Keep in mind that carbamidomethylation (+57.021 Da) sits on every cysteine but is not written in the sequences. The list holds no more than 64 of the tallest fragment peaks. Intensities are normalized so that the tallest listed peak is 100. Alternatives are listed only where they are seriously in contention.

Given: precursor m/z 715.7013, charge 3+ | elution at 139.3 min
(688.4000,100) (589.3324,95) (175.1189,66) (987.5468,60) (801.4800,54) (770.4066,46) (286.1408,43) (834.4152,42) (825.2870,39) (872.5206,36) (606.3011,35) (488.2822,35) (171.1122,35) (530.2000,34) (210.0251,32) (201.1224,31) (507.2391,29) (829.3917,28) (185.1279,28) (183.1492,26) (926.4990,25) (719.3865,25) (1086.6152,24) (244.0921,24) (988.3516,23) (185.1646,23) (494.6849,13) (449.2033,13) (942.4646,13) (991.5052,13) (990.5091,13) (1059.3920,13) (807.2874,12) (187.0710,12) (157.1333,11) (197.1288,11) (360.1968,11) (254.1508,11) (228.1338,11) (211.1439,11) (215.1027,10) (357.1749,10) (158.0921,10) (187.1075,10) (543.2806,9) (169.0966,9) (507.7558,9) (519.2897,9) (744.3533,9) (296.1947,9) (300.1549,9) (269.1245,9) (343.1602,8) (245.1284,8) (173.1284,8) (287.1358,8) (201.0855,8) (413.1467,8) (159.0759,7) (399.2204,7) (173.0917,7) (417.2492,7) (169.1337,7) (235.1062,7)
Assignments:
y1 +R	175.1189
y3 +NA	360.1968
y4 +M(ox)	507.2391
y5 +V	606.3011
y6 +L	719.3865
y7 +D	834.4152
y9 +GV	990.5091
b2 +GL	171.1122
b3 +G	228.1338
b9	829.3917
b10 +L	942.4646
y1-NH3	158.0921
y9-CH4SO	926.4990
int AGVD	343.1602
y9 isotope	991.5052
Leading candidate: GLGLGCAEALAAAGVDLVM(ox)NAR
Chance of being right: 90%
Mods: oxidation on M19; Calculated mass: 2144.0718 Da; Precursor error: +4.8 ppm; Matched intensity: 26%; Bond coverage: 11 of 21; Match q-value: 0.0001; From protein: Oxidoreductase, short chain dehydrogenase/reductase family (SPO2692, Q5LQ04); Protein positions: 18-39; Species: Ruegeria pomeroyi

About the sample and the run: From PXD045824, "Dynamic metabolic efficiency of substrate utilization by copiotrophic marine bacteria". The study covers Alteromonas macleodii and Ruegeria pomeroyi DSS-3. Experimental condition: strain: DSS-3; material: cells; medium: acetate. Proteolysis was carried out with trypsin. The mass spectrometer was Orbitrap Fusion.